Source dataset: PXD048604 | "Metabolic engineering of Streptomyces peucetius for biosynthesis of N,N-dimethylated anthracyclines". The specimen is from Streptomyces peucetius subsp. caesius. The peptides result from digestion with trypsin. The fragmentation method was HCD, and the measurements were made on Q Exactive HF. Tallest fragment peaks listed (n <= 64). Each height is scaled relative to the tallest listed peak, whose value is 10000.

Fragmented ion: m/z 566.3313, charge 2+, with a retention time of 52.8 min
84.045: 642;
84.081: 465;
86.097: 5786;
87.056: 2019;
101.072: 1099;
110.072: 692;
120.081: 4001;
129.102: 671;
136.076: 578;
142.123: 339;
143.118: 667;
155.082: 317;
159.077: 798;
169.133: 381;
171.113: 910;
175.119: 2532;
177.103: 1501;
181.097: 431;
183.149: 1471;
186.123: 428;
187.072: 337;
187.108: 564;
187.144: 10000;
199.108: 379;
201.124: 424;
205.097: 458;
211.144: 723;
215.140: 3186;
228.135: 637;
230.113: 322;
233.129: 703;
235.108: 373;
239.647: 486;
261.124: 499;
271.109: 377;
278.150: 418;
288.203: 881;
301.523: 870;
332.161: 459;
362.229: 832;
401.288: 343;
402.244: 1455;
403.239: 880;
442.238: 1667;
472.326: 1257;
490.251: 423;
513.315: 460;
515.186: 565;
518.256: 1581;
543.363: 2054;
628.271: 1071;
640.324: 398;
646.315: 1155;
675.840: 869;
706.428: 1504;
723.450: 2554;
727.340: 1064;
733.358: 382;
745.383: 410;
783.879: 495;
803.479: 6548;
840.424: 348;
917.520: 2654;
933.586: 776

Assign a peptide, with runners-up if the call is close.
TLNPYAALLR
ID confidence: 99%

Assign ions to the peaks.
imm L/I 86.097
imm N 87.056
imm Y 136.076
y1 175.119
a2 187.144
b2 215.140
internal LN 228.135
internal PY-CO 233.129
internal YA 235.108
internal PY 261.124
y2 288.203
internal PYA 332.161
y3 401.288
y7++ 402.244
y4 472.326
y5 543.363
y6 706.428
y7 803.479
y8 917.520